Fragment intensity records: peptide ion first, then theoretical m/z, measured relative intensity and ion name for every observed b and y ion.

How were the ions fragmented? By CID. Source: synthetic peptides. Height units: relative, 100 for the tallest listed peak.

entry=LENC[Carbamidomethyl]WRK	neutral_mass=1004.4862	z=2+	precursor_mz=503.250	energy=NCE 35
|mass/charge|RelativeIntensity|assignment|
|---:|---:|---:|
|382.187|100|y(5) 2+|
|763.367|65|y(5)|
|446.708|41|y(6) 2+|
|243.134|19|b(2)|
|649.324|18|y(4)|
|489.293|18|y(3)|
|859.388|15|b(6)|
|430.198|8|b(6) 2+|
|892.409|6|y(6)|
|303.214|6|y(2)|
|325.166|4|y(4) 2+|
|357.177|3|b(3)|
|517.208|2|b(4)|
|147.113|1|y(1)|
|703.287|1|b(5)|

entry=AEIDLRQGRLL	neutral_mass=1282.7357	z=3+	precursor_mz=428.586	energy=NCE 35
|mass/charge|RelativeIntensity|assignment|
|---:|---:|---:|
|542.282|100|b(5)|
|542.335|100|y(9) 2+|
|349.695|18|b(6) 2+|
|201.087|17|b(2)|
|201.147|17|y(3) 2+|
|485.793|15|y(8) 2+|
|371.738|8|y(6) 2+|
|401.287|6|y(3)|
|606.857|5|y(10) 2+|
|413.725|4|b(7) 2+|
|314.171|3|b(3)|
|586.367|2|y(5)|
|576.828|2|b(10) 2+|
|442.235|2|b(8) 2+|
|132.102|1|y(1)|
|742.468|1|y(6)|
|458.309|1|y(4)|
|245.186|1|y(2)|
|520.286|1|b(9) 2+|
|293.687|1|y(5) 2+|
|698.383|1|b(6)|

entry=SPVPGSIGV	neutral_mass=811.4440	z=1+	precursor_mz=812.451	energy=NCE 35
|mass/charge|RelativeIntensity|assignment|
|---:|---:|---:|
|529.298|100|y(6)|
|638.351|22|b(7)|
|628.366|10|y(7)|
|695.372|5|b(8)|
|525.267|3|b(6)|
|438.235|2|b(5)|
|284.160|1|b(3)|
|375.224|1|y(4)|
|725.419|1|y(8)|
|381.213|1|b(4)|
|288.192|1|y(3)|
|432.245|1|y(5)|

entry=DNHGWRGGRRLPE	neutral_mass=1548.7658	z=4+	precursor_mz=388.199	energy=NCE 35
|mass/charge|RelativeIntensity|assignment|
|---:|---:|---:|
|440.906|100|y(11) 3+|
|395.220|48|y(10) 3+|
|468.245|23|b(12) 3+|
|435.894|15|b(11) 3+|
|376.212|10|y(9) 3+|
|392.725|8|y(7) 2+|
|398.199|8|b(10) 3+|
|358.197|6|y(3)|
|424.158|5|b(4)|
|364.214|5|y(6) 2+|
|245.113|4|y(2)|
|367.136|4|b(3)|
|478.920|3|y(12) 3+|
|230.077|2|b(2)|
|212.582|2|b(4) 2+|
|440.694|1|b(8) 2+|
|592.326|1|y(10) 2+|
|148.060|1|y(1)|
|518.745|1|b(9) 2+|
|470.775|1|y(8) 2+|
|305.622|1|b(5) 2+|
|514.298|1|y(4)|
|184.072|1|b(3) 2+|
|412.183|1|b(7) 2+|
|653.337|1|b(11) 2+|
|275.125|1|b(7) 3+|
|610.237|1|b(5)|
|224.138|1|y(5) 3+|
|596.795|1|b(10) 2+|
|262.152|1|y(7) 3+|
|243.145|1|y(6) 3+|
|256.117|1|b(6) 3+|
|670.399|1|y(5)|
|294.132|1|b(8) 3+|
|383.673|1|b(6) 2+|
|660.855|1|y(11) 2+|
|701.864|1|b(12) 2+|
|727.421|1|y(6)|
|784.442|1|y(7)|
|880.381|1|b(8)|
|823.359|1|b(7)|
|766.338|1|b(6)|

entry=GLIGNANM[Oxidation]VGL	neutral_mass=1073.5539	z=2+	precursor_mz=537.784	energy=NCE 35
|mass/charge|RelativeIntensity|assignment|
|---:|---:|---:|
|549.270|100|y(5)|
|886.445|86|b(9)|
|526.298|84|b(6)|
|943.467|81|b(10)|
|791.372|69|y(8)|
|787.377|40|b(8)|
|455.261|38|b(5)|
|620.307|37|y(6)|
|189.123|36|y(2)|
|284.197|32|b(3)|
|435.227|28|y(4)|
|288.192|22|y(3)|
|734.350|19|y(7)|
|341.218|13|b(4)|
|640.341|12|b(7)|
|171.113|6|b(2)|
|904.456|5|y(9)|
|1017.540|1|y(10)|